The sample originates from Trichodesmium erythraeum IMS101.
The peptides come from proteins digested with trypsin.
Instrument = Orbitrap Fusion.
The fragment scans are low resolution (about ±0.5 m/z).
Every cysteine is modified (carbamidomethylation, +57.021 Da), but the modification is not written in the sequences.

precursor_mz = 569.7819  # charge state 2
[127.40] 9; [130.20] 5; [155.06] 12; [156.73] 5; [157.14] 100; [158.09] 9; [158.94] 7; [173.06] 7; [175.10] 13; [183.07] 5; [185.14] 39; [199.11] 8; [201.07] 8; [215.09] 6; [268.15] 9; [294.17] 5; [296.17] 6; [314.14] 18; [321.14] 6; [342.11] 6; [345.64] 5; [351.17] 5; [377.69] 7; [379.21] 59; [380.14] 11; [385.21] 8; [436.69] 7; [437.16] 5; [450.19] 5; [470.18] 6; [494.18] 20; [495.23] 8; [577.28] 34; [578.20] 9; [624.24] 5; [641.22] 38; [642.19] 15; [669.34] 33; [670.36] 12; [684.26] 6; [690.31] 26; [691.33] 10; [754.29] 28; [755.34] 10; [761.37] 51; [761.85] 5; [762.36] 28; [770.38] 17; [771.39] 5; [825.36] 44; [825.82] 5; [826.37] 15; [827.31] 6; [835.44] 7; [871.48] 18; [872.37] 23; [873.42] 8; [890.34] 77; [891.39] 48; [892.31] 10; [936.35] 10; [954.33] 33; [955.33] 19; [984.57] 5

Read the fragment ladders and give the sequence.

Precursor m/z 569.7819 at 2+ works out to 1137.549 Da neutral mass.

The y series is read from the C-terminus and starts from water plus a proton (19.018):
y1 175.10: +156.08 = R
y3 379.21: +204.11 = possibly F + G, or G + M(+15.99)
y4 494.18: +114.97 = D
y5 641.22: +147.04 = a gap consistent with F, or M(+15.99)
y6 754.29: +113.07 = L/I
y7 825.36: +71.07 = A
y8 954.33: +128.97 = E
How far from the last y ion to MH+? 184.23 = possibly A + L/I, or P + S

Reading the b ions from the N-terminus, with a proton (1.007) as the start:
b2 185.14: +184.13 = possibly A + L/I, or P + S
b3 314.14: +129.00 = E
b4 385.21: +71.07 = A

What the steps support is (184.13 Da)EAL(147.04 Da)D(204.11 Da)R; they leave the rest open. Leu and Ile weigh the same, so both are written L.

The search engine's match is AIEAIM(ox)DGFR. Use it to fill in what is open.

184.13 = AI (calculated 184.121)
147.04 = M(ox) (calculated 147.035)
204.11 = GF (calculated 204.090)
Peptide mass: 1137.549 Da (calculated).

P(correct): 0.99
Annotated peaks: a2 = 157.14, y1 = 175.10, b2 = 185.14, b3-H2O = 296.17, b3 = 314.14, y5²⁺ = 321.14, y6²⁺ = 377.69, y3 = 379.21, y3+i = 380.14, b4 = 385.21, y4 = 494.18, y4+i = 495.23, y5-NH3 = 624.24, y5 = 641.22, y5+i = 642.19, y6 = 754.29, y6+i = 755.34, y7 = 825.36, y8-H2O = 936.35, y8 = 954.33, y8+i = 955.33